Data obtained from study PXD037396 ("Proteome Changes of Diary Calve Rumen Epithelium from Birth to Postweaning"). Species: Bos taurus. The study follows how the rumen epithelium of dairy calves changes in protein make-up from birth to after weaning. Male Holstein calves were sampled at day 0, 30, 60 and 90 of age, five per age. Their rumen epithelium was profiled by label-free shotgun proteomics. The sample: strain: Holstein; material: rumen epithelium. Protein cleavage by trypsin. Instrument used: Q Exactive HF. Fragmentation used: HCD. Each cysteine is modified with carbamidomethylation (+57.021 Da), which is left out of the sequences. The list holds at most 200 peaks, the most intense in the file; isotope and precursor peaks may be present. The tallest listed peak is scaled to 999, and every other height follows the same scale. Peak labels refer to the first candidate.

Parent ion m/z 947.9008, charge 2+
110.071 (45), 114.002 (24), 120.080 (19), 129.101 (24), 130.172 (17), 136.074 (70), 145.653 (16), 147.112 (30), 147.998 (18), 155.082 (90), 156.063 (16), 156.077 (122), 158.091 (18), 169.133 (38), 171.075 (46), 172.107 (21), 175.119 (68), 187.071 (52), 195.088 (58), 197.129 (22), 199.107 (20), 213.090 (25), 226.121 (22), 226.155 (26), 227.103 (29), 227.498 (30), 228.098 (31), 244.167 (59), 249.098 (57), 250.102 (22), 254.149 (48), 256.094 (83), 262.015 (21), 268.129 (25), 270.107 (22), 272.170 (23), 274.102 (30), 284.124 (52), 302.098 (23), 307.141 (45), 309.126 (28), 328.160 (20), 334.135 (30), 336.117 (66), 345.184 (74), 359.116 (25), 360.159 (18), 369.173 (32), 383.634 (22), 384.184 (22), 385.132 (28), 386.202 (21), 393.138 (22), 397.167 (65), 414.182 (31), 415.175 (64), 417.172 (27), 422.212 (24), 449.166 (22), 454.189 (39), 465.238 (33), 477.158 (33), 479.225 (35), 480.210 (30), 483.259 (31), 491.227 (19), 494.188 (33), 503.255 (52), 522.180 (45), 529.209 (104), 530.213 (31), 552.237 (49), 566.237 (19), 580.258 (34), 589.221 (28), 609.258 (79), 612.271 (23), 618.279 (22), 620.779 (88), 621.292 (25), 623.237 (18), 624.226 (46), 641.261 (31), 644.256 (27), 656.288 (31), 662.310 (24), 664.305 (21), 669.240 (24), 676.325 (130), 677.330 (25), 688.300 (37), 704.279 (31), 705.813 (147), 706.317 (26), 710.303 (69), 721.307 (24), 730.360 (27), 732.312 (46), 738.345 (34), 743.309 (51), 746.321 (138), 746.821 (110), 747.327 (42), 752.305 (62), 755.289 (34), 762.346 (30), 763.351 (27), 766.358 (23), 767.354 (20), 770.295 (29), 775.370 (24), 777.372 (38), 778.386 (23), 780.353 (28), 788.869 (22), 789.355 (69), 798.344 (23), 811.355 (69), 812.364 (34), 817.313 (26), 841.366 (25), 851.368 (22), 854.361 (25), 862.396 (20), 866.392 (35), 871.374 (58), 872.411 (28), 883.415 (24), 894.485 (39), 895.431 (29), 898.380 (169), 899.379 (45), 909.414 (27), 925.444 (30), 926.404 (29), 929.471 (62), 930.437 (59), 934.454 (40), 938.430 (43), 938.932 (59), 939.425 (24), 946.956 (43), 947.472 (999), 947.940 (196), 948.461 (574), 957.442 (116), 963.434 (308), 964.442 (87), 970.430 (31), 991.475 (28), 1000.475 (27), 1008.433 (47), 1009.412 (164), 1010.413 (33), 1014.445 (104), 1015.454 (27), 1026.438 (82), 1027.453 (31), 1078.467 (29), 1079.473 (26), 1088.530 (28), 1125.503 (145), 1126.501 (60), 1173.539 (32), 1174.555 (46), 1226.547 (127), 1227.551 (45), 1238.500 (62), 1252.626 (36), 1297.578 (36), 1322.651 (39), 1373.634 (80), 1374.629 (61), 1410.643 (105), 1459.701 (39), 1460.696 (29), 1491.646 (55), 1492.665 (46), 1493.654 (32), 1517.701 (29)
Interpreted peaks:
156.08,y1+ +H
415.18,y3+ +CV
552.24,y4+ +H
609.26,y5+ +G
710.30,y6+ +T
811.36,y7+ +T
898.38,y8+ +S
1026.44,y9+ +Q
1125.50,y10+ +V
1226.55,y11+ +T
1373.63,y12+ +F
780.35,y14++ +GE
336.12,b3+ +YGD
393.14,b4+ +G
522.18,b5+ +E
669.24,b6+ +F
770.30,b7+ +T
397.17,y3-H2O+
1008.43,y9-H2O+
1009.41,y9-NH3+
743.31,y13-NH3++
851.37,b8-H2O+
732.31,b14-NH3++
494.19,a5+
302.10,internal-DGE
449.17,internal-DGEF
454.19,internal-GHCV
110.07,imm H
120.08,imm F
136.07,imm Y
812.36,y7+ 13C
899.38,y8+ 13C
1010.41,y9-NH3+ 13C
1126.50,y10+ 13C
1227.55,y11+ 13C
1374.63,y12+ 13C
Best hit: YGDGEFTVQSTTGHCVH
Est. probability: 99%
Could also be: none in contention
Modified residues: only the fixed ones
Elemental formula: C80H115N23O29S
Calculated mass: 1893.7952 Da
Share of listed intensity explained: 23%
Backbone bonds with an ion: 13 of 16
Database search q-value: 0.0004
Organism: Bos taurus